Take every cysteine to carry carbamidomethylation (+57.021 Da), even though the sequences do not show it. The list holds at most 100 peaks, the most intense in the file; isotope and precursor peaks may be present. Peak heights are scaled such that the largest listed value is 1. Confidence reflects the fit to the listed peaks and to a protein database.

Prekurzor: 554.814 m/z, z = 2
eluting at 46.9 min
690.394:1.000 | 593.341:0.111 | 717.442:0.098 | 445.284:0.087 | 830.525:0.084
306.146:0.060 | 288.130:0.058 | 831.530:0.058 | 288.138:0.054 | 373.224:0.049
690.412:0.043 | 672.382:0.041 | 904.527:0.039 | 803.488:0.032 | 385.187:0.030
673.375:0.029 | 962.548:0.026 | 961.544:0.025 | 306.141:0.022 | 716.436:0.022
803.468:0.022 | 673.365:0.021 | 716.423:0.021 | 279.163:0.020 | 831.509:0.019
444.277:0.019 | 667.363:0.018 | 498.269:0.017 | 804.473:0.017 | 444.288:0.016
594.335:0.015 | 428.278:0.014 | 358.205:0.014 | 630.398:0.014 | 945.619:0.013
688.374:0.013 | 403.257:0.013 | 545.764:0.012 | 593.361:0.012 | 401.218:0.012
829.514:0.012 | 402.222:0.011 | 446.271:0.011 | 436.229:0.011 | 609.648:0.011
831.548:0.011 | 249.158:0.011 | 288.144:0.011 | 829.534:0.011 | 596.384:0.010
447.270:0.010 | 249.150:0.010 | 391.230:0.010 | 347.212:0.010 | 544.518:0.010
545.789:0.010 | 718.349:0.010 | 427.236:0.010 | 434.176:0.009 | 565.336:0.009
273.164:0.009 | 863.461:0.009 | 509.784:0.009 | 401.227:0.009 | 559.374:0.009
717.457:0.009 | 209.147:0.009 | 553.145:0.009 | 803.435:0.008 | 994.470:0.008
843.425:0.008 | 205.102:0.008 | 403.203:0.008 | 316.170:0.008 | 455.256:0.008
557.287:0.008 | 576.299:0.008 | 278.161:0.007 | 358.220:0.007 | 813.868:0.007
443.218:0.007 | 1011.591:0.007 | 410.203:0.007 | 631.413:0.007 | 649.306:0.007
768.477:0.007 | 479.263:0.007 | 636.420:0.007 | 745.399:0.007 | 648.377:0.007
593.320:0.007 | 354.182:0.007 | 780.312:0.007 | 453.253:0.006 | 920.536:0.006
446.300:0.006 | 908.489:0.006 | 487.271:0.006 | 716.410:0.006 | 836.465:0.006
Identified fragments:
y_4: 446.271
y_5: 593.341
y_6: 690.394
y_7: 803.468
y_8: 904.527
y_9: 961.544
b_3: 306.146
y_3-NH3: 358.205
y_6-H2O: 672.382
y_6-NH3: 673.365
b_3-H2O: 288.138
b_4-H2O: 401.218
b_5-H2O: 498.269
y_7 13C: 804.473
y_9 13C: 962.548
Candidate: FGTIPFASIR
Conf.: confident
Molecular formula: C53H81N13O13
Theoretical neutral mass: 1107.6077 Da
Backbone bonds with an ion: 6 of 9
Observed mass: 1107.613 Da
Termini: one end was not made by the enzyme
Order not shown by the fragments: A7-R10

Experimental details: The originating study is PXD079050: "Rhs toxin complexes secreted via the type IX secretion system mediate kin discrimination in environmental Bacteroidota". The material is from Chryseobacterium nematophagum. Recorded for this sample: material: culture supernatant (secreted proteins); genotype: wild type; time: overnight culture; extract: TCA precipitation. Peptides were generated by digestion with trypsin. Data acquired on timsTOF HT.